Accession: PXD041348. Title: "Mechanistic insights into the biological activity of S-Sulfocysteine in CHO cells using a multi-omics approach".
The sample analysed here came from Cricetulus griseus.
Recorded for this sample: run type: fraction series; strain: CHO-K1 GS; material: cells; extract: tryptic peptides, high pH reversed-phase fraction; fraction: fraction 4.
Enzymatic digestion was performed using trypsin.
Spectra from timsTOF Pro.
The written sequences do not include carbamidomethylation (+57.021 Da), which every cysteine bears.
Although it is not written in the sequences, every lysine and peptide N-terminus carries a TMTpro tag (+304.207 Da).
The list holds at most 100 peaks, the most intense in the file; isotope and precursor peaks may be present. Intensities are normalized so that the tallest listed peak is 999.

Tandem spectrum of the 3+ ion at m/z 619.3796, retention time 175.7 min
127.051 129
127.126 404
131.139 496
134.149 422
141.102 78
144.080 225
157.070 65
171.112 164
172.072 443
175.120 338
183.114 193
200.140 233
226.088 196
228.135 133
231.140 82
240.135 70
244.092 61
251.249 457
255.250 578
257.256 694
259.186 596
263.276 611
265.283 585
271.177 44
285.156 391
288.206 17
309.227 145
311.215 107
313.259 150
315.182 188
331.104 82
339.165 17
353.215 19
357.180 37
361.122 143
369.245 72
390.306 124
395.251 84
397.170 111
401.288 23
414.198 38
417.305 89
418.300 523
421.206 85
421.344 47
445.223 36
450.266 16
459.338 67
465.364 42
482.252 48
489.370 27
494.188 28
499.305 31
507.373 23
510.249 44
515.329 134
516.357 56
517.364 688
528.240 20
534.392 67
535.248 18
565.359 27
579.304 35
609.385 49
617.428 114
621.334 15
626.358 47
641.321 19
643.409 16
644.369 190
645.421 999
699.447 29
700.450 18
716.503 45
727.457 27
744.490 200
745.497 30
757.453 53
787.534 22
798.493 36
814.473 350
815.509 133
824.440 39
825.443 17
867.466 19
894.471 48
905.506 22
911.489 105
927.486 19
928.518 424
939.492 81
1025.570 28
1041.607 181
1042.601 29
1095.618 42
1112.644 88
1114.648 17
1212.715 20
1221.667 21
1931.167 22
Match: IVQVALNGLENILR
Probability: 99%
Modifications: only the fixed ones
Formula: C77[13C]7H147N21[15N]2O23
Matched intensity: 44%
Precursor neutral mass: 1855.117 Da
Stretches of unproven order: none
Ions assigned:
- 175.120: y1
- 288.206: y2
- 401.288: y3
- 515.329: y4
- 644.369: y5
- 757.453: y6
- 814.473: y7
- 928.518: y8
- 1041.607: y9
- 1112.644: y10
- 418.300: b1
- 517.364: b2
- 645.421: b3
- 744.490: b4
- 271.177: y2-NH3
- 626.358: y5-H2O
- 911.489: y8-NH3
- 1095.618: y10-NH3
- 727.457: b4-NH3
- 798.493: b5-NH3
- 390.306: a1
- 489.370: a2
- 617.428: a3
- 285.156: int(LNG)
- 414.198: int(NGLE)
- 127.126: tag reporter
- 131.139: tag reporter
- 134.149: tag reporter
- 745.497: b4 M+1